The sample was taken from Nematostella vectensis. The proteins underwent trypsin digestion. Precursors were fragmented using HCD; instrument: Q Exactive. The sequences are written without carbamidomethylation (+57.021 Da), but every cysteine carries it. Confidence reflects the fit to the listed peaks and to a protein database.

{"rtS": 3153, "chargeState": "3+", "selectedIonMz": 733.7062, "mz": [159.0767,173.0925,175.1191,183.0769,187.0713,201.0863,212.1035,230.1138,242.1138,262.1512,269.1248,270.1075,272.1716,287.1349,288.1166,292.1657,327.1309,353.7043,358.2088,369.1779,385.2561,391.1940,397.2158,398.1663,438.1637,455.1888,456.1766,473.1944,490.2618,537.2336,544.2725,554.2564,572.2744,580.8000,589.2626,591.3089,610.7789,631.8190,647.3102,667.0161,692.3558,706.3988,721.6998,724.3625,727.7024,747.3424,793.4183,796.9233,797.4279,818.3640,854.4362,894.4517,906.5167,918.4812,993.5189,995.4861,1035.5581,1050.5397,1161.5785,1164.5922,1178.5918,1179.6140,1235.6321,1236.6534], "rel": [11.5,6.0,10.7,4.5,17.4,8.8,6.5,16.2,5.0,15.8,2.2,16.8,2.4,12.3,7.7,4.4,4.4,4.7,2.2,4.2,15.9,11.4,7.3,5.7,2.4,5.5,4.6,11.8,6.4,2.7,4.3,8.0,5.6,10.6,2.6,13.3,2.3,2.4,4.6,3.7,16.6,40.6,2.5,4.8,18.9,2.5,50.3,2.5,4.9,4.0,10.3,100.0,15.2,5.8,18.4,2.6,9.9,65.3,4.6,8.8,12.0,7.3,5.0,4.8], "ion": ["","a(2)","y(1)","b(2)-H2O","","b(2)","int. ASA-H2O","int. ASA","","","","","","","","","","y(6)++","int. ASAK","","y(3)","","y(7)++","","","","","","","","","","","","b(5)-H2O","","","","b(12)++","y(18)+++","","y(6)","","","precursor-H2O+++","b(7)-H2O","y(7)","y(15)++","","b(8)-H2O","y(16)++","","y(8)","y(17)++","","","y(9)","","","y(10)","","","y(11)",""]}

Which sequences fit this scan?
EAYKDASAKAEELSPSHPIR, 99%
Looks chimeric with: DATQGVTTTTVESR, 2+, precursor 733.36. Ions: b(2) 187.0713, y(2) 262.1512, b(3) 288.1166, y(3) 391.1940, y(4) 490.2618, y(5) 591.3089, y(6) 692.3558, y(8) 894.4517, y(9) 993.5189, y(10) 1050.5397